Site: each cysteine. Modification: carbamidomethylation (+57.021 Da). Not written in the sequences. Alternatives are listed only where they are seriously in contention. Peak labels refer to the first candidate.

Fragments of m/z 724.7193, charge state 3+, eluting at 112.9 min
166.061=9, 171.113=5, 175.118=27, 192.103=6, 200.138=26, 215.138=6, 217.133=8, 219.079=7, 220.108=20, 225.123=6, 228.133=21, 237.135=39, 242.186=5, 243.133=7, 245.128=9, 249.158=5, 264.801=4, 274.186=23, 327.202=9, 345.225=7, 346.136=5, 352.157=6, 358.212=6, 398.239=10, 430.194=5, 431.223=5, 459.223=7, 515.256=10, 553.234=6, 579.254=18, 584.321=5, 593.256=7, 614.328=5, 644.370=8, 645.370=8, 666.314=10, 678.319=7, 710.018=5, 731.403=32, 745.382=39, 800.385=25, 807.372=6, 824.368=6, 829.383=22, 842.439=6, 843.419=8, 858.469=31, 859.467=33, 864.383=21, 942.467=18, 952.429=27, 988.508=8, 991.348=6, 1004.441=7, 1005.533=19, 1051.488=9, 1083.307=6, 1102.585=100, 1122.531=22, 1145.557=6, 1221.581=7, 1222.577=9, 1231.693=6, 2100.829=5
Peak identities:
  1102.585 y10
  745.382 y7
  237.135 b2
  859.467 y8 iso1
  858.469 y8
  175.118 y1
  200.138 int. NI-CO
  274.186 y2
  829.383 b7
  228.133 int. NI
  1005.533 y9
  942.467 b8
  666.314 b6
  245.128 int. PF
  988.508 y9-NH3
  217.133 int. PF-CO
  358.212 int. PFL
  352.157 b3
  553.234 b5
  430.194 int. DSNI
  242.186 int. IK
Likeliest peptide: VHDSNIYIKPFLSSAPEVR
Chance of being right: 99%
Other contenders: none
Elemental formula: C99H154N26O29; Bond coverage: 12 of 18; Protein: Protein phosphatase 1H (Ppm1h, Q3UYC0); Position in protein: 398-416; Measured neutral mass: 2171.136 Da

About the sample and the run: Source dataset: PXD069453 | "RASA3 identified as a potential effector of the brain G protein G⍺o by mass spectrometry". The sample was sourced from Mus musculus. Recorded for this sample: material: whole brain lysate immunoprecipitate; treatment: control IgG IP; extract: gel plug in-gel tryptic digest. The peptides result from digestion with trypsin. Precursors were fragmented using HCD; instrument: Q Exactive Plus.